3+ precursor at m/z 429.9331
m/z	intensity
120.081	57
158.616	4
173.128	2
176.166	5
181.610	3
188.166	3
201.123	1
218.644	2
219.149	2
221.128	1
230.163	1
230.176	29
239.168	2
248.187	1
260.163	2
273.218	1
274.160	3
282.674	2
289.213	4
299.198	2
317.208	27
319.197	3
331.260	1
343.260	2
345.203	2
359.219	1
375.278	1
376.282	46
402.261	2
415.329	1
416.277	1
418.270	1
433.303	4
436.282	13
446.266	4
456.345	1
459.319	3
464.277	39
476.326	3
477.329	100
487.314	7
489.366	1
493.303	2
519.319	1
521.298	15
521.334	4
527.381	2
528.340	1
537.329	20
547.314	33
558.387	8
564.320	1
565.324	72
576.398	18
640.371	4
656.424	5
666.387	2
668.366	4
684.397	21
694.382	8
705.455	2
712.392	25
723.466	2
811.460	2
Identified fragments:
376.28  y1 +K(tmt)
477.33  y2 +T
239.17  y2 2+
576.40  y3 +V
723.47  y4 +F
317.21  b1 +(tmt)-S
464.28  b2 +F
565.32  b3 +T
712.39  b4 +F
811.46  b5 +V
459.32  y2-H2O
230.16  y2-H2O 2+
558.39  y3-H2O
705.46  y4-H2O
446.27  b2-H2O
547.31  b3-H2O
694.38  b4-H2O
289.21  a1
436.28  a2
537.33  a3
684.40  a4
120.08  Imm-F
Possible peptides: {"(tmt)-SFTFVTK(tmt)": "very high"}
Modified residues: a TMT 6/10/11-plex tag on the N-terminus and a TMT 6/10/11-plex tag on K7; Molecular formula: C56[13C]8H100N10[15N]2O15; Bonds covered: 6 of 6; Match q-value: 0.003; Protein match: Large ribosomal subunit protein uL11 (rplK, P0A7J9); Protein positions: 66-72; Protein's organism: Escherichia coli

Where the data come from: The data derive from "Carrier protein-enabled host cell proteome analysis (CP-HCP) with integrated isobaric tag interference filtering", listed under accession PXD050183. The sample was taken from Escherichia coli. Experimental condition: strain: DH5-alpha; material: cell lysate digest; medium: LB broth. Protease used: trypsin. Note that the data were acquired on Orbitrap Fusion with HCD fragmentation.